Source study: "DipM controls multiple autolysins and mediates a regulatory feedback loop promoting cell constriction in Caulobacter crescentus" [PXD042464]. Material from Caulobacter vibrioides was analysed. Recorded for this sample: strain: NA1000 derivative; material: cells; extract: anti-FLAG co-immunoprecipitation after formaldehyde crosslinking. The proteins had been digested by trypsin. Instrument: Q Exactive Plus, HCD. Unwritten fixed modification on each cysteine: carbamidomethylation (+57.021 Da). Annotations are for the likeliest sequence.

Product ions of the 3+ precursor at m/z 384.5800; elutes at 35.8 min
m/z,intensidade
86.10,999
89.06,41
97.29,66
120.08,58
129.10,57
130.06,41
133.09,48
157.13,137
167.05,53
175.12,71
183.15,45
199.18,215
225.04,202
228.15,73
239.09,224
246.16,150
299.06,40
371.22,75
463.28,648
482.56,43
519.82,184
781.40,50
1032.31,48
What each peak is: 175.12 = y(1), 246.16 = y(2), 371.22 = y(6)²⁺, 463.28 = y(8)²⁺, 519.82 = y(9)²⁺, 228.15 = y(2)-H2O, 199.18 = a(2), 86.10 = imm L/I
Ranking:
  IIALPLREAR (99%)
PTMs: none | Chemical formula: C52H94N16O13 | Precursor mass error: -0.4 ppm | Cleavages seen: 5 of 9 | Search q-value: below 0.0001 | Neutral mass: 1150.718 Da | Stretches of unproven order: A3-L4, P5-E8